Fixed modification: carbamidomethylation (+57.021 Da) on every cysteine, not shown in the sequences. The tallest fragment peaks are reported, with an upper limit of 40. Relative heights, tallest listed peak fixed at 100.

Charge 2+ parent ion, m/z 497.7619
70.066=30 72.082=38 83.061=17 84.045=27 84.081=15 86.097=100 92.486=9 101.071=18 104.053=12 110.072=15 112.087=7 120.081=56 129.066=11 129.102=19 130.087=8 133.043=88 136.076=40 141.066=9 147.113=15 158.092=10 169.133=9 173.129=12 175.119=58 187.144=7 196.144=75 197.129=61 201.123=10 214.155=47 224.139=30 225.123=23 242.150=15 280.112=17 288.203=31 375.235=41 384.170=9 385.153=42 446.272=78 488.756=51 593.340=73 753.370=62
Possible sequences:
  QLCFASIR, 0.99
Precursor mass error: +2.7 ppm | Share of listed intensity explained: 69% | Cleavages seen: 6 of 7 | Protein match: Dicarboxylate carrier UCP2 (ucp1, A0A8C4F8S6) | Residues: 85-92 | Species: Dicentrarchus labrax | Precursor neutral mass: 993.509 Da | Order not shown by the fragments: Q1-L2
Annotation: 84.05 is Imm-Q-NH3, 86.10 is Imm-L/I, 101.07 is a1, 112.09 is Imm-R-NH3, 120.08 is Imm-F, 133.04 is Imm-C(cam), 158.09 is y1-NH3, 173.13 is internal SI-CO, 175.12 is y1, 201.12 is internal SI, 214.16 is a2, 224.14 is b2-H2O, 225.12 is b2-NH3, 242.15 is b2, 288.20 is y2, 375.24 is y3, 384.17 is b3-H2O, 385.15 is b3-NH3, 446.27 is y4, 488.76 is p-H2O 2+, 593.34 is y5, 753.37 is y6

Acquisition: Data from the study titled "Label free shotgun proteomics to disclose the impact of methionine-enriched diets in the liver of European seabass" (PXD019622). Sample organism: Dicentrarchus labrax. Recorded for this sample: material: liver; time: 85 days of feeding. Digested with trypsin. Instrument for these spectra: Q Exactive.